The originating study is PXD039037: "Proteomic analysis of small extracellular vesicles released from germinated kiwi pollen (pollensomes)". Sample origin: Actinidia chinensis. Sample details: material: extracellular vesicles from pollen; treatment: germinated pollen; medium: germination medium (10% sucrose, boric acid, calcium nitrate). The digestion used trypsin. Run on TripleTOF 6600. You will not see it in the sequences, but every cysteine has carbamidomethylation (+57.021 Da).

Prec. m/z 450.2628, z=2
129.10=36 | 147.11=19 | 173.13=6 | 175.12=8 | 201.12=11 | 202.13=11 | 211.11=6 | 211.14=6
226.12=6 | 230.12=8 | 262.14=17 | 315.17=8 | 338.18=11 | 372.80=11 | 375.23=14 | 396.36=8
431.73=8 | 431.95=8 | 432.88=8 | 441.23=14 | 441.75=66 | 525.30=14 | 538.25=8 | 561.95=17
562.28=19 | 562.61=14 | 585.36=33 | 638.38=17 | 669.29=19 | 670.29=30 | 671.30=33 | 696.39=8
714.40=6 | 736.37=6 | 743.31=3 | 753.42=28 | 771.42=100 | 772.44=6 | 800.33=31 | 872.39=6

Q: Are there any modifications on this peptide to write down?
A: Negative.

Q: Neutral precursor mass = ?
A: The value is 898.511 Da, the product of (m/z − 1.00728) and 2.

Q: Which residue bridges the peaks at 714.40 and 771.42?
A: Difference 57.02, in line with glycine (G) (residue mass 57.02).

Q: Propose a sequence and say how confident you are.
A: KGEPLLDK (85%) / KGEPILDK (15%)
I/L variants: identical fragment masses.

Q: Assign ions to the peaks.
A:
147.11 → y1
211.14 → int PL
262.14 → y2
315.17 → b3
375.23 → y3
441.75 → prec-NH3^2
525.30 → b5
585.36 → y5
638.38 → b6
696.39 → y6-H2O
714.40 → y6
753.42 → b7
771.42 → y7

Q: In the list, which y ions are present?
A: y1, y2, y3, y5, y6 and y7.